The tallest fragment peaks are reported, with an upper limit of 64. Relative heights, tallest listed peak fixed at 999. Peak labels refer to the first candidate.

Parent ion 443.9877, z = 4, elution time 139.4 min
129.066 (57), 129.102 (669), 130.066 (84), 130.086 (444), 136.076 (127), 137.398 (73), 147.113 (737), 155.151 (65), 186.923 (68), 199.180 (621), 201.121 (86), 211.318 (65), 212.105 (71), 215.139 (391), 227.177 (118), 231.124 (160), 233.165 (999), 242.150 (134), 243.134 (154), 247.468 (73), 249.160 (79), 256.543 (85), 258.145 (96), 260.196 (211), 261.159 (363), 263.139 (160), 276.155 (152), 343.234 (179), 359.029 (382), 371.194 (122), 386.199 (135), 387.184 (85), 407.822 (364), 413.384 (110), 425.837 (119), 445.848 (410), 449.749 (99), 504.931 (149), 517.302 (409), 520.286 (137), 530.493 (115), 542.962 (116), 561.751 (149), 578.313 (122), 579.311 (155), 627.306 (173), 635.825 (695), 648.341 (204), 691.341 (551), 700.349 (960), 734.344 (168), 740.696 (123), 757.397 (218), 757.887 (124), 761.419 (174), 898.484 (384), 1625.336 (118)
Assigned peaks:
147.113 y1
260.196 y2
520.286 y4
648.341 y5
761.419 y6
898.484 y7
449.749 y7²⁺
578.313 y9²⁺
635.825 y10²⁺
700.349 y11²⁺
504.931 y12³⁺
261.159 b2
129.102 y1-H2O
130.086 y1-NH3
627.306 y10-NH3²⁺
691.341 y11-H2O²⁺
233.165 a2
199.180 internal LL-CO
215.139 internal LE-CO
227.177 internal LL
242.150 internal IQ
243.134 internal LE
258.145 internal EK
371.194 internal IQE
Peptide call: FLLEDEKHIQEMLK
Reliability: very strong, 99%
Competing matches: none
Theoretical neutral mass: 1771.9179 Da
Precursor error: +2.2 ppm
Matched intensity: 64%
Backbone bonds with an ion: 10 of 13
Protein: Gamma-tubulin complex component 6 (TUBGCP6, Q96RT7)
Residues: 794-807

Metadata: The sample derives from Homo sapiens. Experimental condition: material: peripheral blood mononuclear cell nuclear extract; treatment: none (nuclear proteome); extract: nuclear extract, FASP digest; method: label-free, SAX fractionation; fraction: SAX pH 4. The proteins had been digested by trypsin. These are HCD spectra.